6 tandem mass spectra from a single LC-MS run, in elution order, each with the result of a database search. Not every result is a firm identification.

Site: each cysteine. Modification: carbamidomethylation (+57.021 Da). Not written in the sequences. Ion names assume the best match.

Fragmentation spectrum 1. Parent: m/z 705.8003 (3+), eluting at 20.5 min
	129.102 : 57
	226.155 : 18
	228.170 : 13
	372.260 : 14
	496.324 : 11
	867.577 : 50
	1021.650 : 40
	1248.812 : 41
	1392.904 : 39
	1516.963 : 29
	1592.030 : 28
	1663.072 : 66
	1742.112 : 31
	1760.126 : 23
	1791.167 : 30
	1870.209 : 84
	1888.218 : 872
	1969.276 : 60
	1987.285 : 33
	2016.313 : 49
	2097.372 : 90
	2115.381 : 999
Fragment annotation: 372.260 [y3 +PKK] | 867.577 [y8] | 1392.904 [y13] | 1592.030 [y15 +AK] | 1663.072 [y16 +A] | 1791.167 [y17 +K] | 1888.218 [y18 +P] | 2016.313 [y19 +K] | 228.170 [b2 +VK] | 1248.812 [b12] | 1969.276 [b19] | 129.102 [y1-H2O] | 1870.209 [y18-H2O] | 2115.381 [parent] | 226.155 [int(KP)] | 496.324 [int(PKAAK)]
Potential peptides:
1. VKPKAAKPKTAKPKAAKPKK | high, 90%
From protein: Histone H1.4 (H1-4, P10412)

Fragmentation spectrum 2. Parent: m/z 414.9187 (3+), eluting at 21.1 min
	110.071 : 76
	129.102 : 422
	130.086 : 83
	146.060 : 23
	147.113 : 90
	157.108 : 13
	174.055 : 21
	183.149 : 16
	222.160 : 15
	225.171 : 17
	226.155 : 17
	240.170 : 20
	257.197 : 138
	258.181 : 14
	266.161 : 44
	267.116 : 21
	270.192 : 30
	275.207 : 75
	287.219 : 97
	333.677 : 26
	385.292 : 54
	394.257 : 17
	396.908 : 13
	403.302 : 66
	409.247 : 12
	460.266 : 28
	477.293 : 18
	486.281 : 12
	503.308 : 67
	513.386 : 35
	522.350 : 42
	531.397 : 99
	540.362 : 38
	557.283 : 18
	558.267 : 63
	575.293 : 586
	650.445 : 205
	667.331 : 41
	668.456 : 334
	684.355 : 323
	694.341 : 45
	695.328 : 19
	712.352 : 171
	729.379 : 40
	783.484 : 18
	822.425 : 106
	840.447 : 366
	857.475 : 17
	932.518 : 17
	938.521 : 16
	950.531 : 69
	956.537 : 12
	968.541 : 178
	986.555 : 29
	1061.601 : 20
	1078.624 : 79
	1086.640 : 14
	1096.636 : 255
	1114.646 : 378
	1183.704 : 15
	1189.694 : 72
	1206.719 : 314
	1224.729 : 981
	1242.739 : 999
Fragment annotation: no assignments
Potential peptides: no peptide assigned

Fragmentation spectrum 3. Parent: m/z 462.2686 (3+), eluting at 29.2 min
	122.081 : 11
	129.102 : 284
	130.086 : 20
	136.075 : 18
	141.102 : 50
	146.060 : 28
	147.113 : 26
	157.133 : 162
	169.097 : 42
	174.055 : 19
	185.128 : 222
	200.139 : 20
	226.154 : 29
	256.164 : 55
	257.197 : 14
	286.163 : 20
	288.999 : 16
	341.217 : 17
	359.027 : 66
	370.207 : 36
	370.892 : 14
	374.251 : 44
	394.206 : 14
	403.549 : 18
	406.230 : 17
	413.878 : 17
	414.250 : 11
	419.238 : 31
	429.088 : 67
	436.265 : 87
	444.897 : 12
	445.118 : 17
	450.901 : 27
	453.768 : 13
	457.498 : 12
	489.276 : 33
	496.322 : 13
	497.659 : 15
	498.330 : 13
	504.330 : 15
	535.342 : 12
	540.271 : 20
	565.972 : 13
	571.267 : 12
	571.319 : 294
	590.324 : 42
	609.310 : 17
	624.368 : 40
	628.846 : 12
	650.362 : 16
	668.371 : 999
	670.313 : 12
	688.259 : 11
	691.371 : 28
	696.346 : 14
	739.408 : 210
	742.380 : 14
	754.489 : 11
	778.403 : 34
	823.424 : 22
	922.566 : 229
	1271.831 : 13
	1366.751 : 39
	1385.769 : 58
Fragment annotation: no assignments
Potential peptides: not identified

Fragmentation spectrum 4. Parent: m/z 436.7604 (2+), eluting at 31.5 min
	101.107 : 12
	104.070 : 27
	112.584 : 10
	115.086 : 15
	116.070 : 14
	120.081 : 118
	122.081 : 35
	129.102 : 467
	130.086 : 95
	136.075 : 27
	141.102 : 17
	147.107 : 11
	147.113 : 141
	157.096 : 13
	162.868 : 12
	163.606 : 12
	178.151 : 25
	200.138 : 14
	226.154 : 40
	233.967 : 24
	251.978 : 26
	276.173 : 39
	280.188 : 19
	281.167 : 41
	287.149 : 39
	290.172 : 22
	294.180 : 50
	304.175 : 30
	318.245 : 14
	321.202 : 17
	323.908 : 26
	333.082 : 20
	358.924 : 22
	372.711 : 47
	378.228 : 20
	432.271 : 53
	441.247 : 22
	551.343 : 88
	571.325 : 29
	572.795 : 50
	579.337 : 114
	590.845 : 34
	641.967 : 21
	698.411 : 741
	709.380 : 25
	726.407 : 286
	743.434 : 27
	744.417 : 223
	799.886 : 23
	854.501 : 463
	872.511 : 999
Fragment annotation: no assignments
Potential peptides: unassigned

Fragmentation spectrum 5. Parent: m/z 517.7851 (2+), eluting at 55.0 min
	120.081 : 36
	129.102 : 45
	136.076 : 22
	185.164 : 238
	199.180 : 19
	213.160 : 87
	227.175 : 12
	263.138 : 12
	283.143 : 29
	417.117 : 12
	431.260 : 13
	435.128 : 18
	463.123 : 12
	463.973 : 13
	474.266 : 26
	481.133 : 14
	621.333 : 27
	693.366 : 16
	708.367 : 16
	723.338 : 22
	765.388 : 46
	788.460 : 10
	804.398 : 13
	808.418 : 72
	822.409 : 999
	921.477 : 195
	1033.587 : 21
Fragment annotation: 474.266 [y4] | 621.333 [y5 +F] | 708.367 [y6 +S] | 765.388 [y7 +G] | 822.409 [y8 +G] | 921.477 [y9 +V] | 213.160 [b2 +IV] | 804.398 [y8-H2O] | 185.164 [a2] | 120.081 [imm(F)]
Potential peptides:
1. IVGGSFGLRE | very high, 99%
From protein: Cytochrome c oxidase assembly protein COX16 homolog, mitochondrial (COX16, Q9P0S2)

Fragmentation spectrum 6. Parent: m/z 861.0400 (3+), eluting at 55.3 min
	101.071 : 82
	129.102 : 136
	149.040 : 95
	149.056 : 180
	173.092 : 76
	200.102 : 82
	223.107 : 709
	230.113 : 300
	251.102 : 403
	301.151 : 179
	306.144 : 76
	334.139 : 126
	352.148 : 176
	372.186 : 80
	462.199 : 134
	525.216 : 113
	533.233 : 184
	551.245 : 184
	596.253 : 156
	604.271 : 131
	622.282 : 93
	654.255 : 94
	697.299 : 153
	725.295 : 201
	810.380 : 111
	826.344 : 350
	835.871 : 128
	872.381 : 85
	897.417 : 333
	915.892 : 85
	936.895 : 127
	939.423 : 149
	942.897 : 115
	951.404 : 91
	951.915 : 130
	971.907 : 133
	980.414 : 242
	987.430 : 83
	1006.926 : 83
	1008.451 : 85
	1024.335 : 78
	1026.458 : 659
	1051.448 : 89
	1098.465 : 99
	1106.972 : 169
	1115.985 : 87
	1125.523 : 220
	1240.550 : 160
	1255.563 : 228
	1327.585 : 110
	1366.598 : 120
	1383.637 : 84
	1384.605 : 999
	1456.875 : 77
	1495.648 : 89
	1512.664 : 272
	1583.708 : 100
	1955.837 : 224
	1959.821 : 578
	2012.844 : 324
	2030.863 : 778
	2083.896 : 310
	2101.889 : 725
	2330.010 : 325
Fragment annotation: no assignments
Potential peptides: no confident match

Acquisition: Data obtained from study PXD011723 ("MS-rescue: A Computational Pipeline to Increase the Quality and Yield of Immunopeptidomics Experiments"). The sample originates from Homo sapiens. Detergent lysis, W6/32 anti-HLA class I immunoprecipitation, acid elution, reversed-phase prefractionation pooled into two fractions (odd/even), nano-UPLC-MS/MS on Orbitrap Fusion Lumos, unspecific cleavage, label-free. The workflow contained no protease digestion step. Acquired on Orbitrap Fusion Lumos.